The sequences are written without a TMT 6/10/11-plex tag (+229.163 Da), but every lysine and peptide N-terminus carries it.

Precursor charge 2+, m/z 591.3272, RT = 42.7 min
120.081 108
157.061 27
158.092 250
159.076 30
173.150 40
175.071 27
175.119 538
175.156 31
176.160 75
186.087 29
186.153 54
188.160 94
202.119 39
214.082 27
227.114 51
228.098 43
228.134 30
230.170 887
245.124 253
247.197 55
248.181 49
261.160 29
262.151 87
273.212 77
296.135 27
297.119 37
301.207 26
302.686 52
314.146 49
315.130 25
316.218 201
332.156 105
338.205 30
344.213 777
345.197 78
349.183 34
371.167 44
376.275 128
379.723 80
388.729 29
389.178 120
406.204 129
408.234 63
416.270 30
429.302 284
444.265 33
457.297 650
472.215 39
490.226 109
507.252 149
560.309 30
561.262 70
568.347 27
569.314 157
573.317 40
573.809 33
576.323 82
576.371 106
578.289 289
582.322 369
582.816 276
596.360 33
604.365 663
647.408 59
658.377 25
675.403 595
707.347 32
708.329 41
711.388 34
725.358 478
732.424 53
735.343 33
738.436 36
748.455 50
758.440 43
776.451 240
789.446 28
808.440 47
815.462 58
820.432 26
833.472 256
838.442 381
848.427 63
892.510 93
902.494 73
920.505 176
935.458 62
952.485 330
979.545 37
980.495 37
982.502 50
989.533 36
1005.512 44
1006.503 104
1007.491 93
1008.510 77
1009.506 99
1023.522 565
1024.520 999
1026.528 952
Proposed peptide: NLFATGSSR (prob. 99%)
PTMs: only the fixed ones
Theoretical neutral mass: 1180.6403 Da
Precursor error: -0.4 ppm
Backbone bonds with an ion: 8 of 8
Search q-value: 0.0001
Species: Drosophila melanogaster
Peaks accounted for: 175.119 = y1, 262.151 = y2, 349.183 = y3, 406.204 = y4, 507.252 = y5, 578.289 = y6, 725.358 = y7, 838.442 = y8, 344.213 = b1, 457.297 = b2, 604.365 = b3, 675.403 = b4, 776.451 = b5, 833.472 = b6, 920.505 = b7, 158.092 = y1-NH3, 245.124 = y2-NH3, 332.156 = y3-NH3, 389.178 = y4-NH3, 490.226 = y5-NH3, 561.262 = y6-NH3, 707.347 = y7-H2O, 708.329 = y7-NH3, 820.432 = y8-H2O, 658.377 = b4-NH3, 758.440 = b5-H2O, 815.462 = b6-H2O, 902.494 = b7-H2O, 989.533 = b8-H2O, 316.218 = a1, 429.302 = a2, 576.371 = a3, 647.408 = a4, 748.455 = a5, 892.510 = a7, 582.322 = precursor-H2O++, 582.816 = precursor-NH3++, 157.061 = int. SS-H2O, 159.076 = int. TG, 175.071 = int. SS, 261.160 = int. LF, 120.081 = Imm-F, 230.170 = intact tag

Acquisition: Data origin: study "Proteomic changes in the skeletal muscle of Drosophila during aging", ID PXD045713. Derived from Drosophila melanogaster. The sample: run type: fraction series; strain: w1118; material: thorax (skeletal muscle), male; mixed conditions: age 1 week and 8 weeks; fraction: 6. Peptides were produced with trypsin as the protease. Mass spectrometer: Orbitrap Fusion. Fragmentation method: HCD.